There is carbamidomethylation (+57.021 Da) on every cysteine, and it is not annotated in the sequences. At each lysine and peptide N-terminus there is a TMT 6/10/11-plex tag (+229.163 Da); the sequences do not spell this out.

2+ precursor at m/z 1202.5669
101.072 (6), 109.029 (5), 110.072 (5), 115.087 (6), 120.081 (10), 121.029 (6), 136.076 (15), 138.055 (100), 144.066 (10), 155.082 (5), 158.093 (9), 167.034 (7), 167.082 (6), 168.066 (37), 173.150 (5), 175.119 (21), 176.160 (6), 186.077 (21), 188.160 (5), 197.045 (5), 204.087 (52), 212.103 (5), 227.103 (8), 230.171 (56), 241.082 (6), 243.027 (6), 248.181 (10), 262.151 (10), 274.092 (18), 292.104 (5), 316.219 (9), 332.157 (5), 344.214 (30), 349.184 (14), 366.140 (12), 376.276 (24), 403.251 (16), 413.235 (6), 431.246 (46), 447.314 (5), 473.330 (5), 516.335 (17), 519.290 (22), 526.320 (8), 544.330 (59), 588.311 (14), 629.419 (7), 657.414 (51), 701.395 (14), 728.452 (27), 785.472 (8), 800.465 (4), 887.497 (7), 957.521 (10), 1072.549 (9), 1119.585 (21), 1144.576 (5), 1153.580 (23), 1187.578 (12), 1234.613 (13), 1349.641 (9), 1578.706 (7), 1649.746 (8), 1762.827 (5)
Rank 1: NSLLAGGDDDTMSVIS(ph)GISSR
Posterior probability: 99%
Other contenders: none
Formula: C92[13C]4H164N26[15N]O40PS; Explained intensity: 58%; Backbone bonds with an ion: 13 of 20; Protein match: Cohesin subunit SA-2 (STAG2, Q8N3U4); Residues: 1046-1066; Organism: Homo sapiens; Neutral mass: 2403.119 Da; Order not fixed by the main ion series: G7-D8, T11-S16, G17-I18
Peak identities: y1-NH3 = 158.09, y1 = 175.12, cleaved tag = 230.17, y2 = 262.15, a1 = 316.22, y3-NH3 = 332.16, b1 = 344.21, y3 = 349.18, a2 = 403.25, b2-H2O = 413.24, b2 = 431.25, a3 = 516.34, y5 = 519.29, b3-H2O = 526.32, b3 = 544.33, y6-H3PO4 = 588.31, a4 = 629.42, b4 = 657.41, y7-H3PO4 = 701.40, b5 = 728.45, b6 = 785.47, y8-H3PO4 = 800.47, y9-H3PO4 = 887.50, b8 = 957.52, b9 = 1072.55, y11-H3PO4 = 1119.59, prec-H3PO4++ = 1153.58, b10 = 1187.58, y12-H3PO4 = 1234.61, y13-H3PO4 = 1349.64, y16-H3PO4 = 1578.71, y17-H3PO4 = 1649.75, y18-H3PO4 = 1762.83

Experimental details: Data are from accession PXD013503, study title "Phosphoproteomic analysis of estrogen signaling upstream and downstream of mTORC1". Taxon: Homo sapiens. Cells digested with trypsin, TMT-labelled, phosphopeptide-enriched and fractionated; LC-MS/MS on a Q Exactive. Recorded for this sample: strain: MCF-7; material: cells; mixed conditions: estrogen; estrogen plus rapamycin. The experiment used Q Exactive as its mass spectrometer.